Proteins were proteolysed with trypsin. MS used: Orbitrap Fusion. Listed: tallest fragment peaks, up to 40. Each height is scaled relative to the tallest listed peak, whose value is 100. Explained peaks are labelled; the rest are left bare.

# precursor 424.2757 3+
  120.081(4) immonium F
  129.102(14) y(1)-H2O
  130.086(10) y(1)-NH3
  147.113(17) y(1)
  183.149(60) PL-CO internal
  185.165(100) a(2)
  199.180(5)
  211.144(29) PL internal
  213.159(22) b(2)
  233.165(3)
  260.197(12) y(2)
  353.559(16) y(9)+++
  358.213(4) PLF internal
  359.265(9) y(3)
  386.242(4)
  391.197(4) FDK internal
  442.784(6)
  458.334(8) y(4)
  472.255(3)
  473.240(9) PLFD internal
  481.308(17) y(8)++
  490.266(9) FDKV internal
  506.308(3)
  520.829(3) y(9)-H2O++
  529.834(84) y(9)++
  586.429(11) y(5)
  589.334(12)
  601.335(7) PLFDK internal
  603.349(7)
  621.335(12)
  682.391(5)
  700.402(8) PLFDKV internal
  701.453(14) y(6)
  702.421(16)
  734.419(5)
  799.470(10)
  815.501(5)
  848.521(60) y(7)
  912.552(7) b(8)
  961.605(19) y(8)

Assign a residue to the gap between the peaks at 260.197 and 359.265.
The step is 99.068; valine (V) has residue mass 99.068 and matches it.

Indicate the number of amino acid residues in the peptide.
It contains 11 residues.

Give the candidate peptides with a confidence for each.
1. LVPLFDKVVLK 99%